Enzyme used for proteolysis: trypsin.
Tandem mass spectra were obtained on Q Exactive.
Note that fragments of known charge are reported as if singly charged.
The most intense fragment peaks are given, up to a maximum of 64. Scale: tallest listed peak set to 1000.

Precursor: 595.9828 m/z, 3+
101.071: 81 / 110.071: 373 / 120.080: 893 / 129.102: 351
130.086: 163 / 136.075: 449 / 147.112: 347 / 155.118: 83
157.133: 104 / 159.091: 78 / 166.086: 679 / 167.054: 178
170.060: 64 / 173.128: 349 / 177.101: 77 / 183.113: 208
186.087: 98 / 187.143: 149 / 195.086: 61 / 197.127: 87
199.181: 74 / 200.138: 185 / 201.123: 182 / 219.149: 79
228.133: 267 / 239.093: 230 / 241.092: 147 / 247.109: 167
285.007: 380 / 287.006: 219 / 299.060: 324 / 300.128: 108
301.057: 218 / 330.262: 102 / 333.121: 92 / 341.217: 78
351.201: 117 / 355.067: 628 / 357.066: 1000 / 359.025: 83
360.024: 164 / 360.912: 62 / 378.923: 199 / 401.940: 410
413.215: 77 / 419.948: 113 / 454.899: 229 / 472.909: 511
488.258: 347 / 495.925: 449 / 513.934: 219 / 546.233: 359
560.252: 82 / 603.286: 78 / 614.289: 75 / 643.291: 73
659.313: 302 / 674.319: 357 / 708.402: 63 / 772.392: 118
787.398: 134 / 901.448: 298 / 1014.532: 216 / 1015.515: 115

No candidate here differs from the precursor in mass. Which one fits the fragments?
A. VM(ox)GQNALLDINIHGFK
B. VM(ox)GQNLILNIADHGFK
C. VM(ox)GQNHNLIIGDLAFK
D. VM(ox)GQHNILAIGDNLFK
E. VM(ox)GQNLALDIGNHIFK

Answer: B
Matched b and y ions: 5 for A, 12 for B, 4 for C, 2 for D and 4 for E.

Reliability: 99%
Matched peaks:
| m/z | ion |
|---|---|
| 120.080 | Imm-F |
| 110.071 | Imm-H |
| 546.233 | b5 |
| 674.319 | y6 |
| 129.102 | y1-18 |
| 147.112 | y1 |
| 488.258 | y4 |
| 659.313 | b6 |
| 901.448 | y8 |
| 1014.532 | y9 |
| 183.113 | b2-64 |
| 247.109 | b2 |
| 130.086 | y1-17 |
| 787.398 | y7 |
| 772.392 | b7 |
| 351.201 | y3 |
| 300.128 | GQN internal |
| 333.121 | M(ox)GQ internal |
| 101.071 | Imm-Q |
| 341.217 | NLI internal |
| 603.286 | y5 |
| 413.215 | GQNL internal |
| 708.402 | b7-64 |